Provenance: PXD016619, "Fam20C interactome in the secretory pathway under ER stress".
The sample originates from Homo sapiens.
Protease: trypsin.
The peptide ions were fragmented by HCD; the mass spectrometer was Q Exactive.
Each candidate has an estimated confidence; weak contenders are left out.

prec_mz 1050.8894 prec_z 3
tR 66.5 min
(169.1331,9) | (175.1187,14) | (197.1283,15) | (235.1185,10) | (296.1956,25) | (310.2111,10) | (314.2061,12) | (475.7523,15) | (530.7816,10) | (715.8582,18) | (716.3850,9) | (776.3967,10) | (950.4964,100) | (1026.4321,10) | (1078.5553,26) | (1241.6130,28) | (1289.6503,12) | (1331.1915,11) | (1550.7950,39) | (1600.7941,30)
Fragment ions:
y1	175.12
y6	716.39
y8	950.50
y8^2	475.75
y9	1078.56
y10	1241.61
y13	1550.80
b3	314.21
b13^2	715.86
b15	1600.79
y9-H2O^2	530.78
b3-H2O	296.20
int(PV-CO)	169.13
int(PV)	197.13
int(PH)	235.12
int(PVL)	310.21
Proposed peptide: LSLLM(+15.99)AESLRGDQVAPVLYQPHLEALDR, probability 0.90
PTMs: oxidation on M5 | Chemical formula: C139H228N38O43S | Calculated mass: 3149.6543 Da | Intensity explained: 90% | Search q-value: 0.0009 | Source protein: Extracellular serine/threonine protein kinase FAM20C (FAM20C, Q8IXL6) | Residues: 521-548